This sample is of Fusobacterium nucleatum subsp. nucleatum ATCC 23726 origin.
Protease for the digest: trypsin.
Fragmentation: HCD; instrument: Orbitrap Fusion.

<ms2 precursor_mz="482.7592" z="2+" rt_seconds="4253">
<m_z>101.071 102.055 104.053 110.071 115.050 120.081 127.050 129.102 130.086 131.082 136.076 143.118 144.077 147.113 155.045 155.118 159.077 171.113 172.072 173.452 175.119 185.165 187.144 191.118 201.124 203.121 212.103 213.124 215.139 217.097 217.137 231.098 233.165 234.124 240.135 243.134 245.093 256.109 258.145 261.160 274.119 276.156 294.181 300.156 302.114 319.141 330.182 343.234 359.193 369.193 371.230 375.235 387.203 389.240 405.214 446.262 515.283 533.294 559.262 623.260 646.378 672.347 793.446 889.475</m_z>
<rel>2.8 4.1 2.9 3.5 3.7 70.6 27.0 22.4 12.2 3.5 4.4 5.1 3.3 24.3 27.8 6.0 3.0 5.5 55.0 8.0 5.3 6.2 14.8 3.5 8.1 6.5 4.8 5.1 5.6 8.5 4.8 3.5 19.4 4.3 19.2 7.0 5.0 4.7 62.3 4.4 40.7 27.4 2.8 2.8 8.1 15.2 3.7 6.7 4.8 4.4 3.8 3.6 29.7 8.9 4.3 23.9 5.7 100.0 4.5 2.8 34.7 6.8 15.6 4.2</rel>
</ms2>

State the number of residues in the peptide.
A total of 9 residues.

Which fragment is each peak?
147.113 y1+ +K; 276.156 y2+ +E; 389.240 y3+ +L; 446.262 y4+ +G; 533.294 y5+ +S; 646.378 y6+ +I; 793.446 y7+ +F; 172.072 b2+ +GN; 319.141 b3+ +F; 129.102 y1-H2O+; 130.086 y1-NH3+; 258.145 y2-H2O+; 371.230 y3-H2O+; 515.283 y5-H2O+; 889.475 y8-H2O+; 155.045 b2-NH3+; 302.114 b3-NH3+; 144.077 a2+; 143.118 int(GL-CO); 171.113 int(GL); 201.124 int(IS); 215.139 int(LE-CO); 233.165 int(FI-CO); 243.134 int(LE); 261.160 int(FI); 300.156 int(GLE); 405.214 int(FISG); 102.055 immonium E; 120.081 immonium F

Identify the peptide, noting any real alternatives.
- GNFISGLEK | 99%

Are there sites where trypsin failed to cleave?
No.

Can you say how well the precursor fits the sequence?
We calculate m/z 482.7585, so the error is +1.3 ppm.

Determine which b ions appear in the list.
b2 and b3.